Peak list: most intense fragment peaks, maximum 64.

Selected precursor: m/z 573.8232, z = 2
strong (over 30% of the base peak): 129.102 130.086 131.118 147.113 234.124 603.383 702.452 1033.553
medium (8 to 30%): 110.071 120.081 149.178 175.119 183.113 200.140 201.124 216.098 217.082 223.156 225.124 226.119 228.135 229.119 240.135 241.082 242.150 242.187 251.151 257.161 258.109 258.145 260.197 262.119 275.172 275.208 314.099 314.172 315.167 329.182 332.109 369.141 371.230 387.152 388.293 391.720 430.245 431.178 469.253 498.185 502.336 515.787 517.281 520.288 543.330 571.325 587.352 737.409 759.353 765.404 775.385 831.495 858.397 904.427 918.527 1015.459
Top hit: LN(deam)SEVTNIKK, probability 99%
PTMs: deamidation on N2
Formula: C49H87N13O18
Monoisotopic mass: 1145.6292 Da
Precursor error: +2.3 ppm
Bond coverage: 9 of 9
Organism: Fusobacterium nucleatum
Observed mass: 1145.632 Da
Residues the ladder does not order: none
Fragment ions: y1 147.113; y2 275.208; y3 388.293; y4 502.336; y5 603.383; y6 702.452; y7 831.495; y8 918.527; y9 1033.553; y9(2+) 517.281; b2 229.119; b7 759.353; y1-H2O 129.102; y1-NH3 130.086; a2 201.124; int N(deam)SE-H2O 314.099; int VTN 315.167; int TNI 329.182; int N(deam)SE 332.109; int N(deam)SEV 431.178

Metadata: Taxonomy: Fusobacterium nucleatum subsp. nucleatum ATCC 23726. Recorded for this sample: strain: ATCC 23726; material: cells; genome: NZ_CP028109.1. The sample was digested using trypsin. For these measurements the instrument was Orbitrap Fusion and fragmentation was done by HCD.